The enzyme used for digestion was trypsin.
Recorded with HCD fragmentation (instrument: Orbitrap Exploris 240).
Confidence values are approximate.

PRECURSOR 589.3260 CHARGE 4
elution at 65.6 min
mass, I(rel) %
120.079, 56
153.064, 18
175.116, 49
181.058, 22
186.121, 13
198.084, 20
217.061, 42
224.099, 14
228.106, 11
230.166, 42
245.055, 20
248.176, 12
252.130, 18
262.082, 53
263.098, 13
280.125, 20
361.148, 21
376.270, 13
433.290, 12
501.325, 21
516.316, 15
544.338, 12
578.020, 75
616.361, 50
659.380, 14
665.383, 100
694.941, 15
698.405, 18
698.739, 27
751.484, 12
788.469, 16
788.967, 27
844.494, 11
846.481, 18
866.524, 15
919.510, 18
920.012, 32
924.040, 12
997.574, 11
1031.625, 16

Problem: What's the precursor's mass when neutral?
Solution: Using (m/z − 1.00728) × 4, the mass is 2353.275 Da.

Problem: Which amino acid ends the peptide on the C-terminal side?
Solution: Arginine [R].

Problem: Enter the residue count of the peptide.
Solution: Residues: 16.

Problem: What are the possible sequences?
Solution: M(ox)NVFDTELK(tmt)GLSK(tmt)IER (99%)

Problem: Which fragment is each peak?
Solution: y1 at 175.116, y7 at 1031.625, y7 2+ at 516.316, y8 2+ at 694.941, y9 2+ at 751.484, y9 3+ at 501.325, y10 3+ at 544.338, y11 2+ at 866.524, y11 3+ at 578.020, y12 2+ at 924.040, y12 3+ at 616.361, y13 2+ at 997.574, y13 3+ at 665.383, y14 3+ at 698.405, b2 at 262.082, b3 at 361.148, y5-NH3 at 844.494, b2-CH4SO at 198.084, b2-NH3 at 245.055, internal FD at 263.098, immonium F at 120.079, tag ion at 230.166, y14 3+ iso1 at 698.739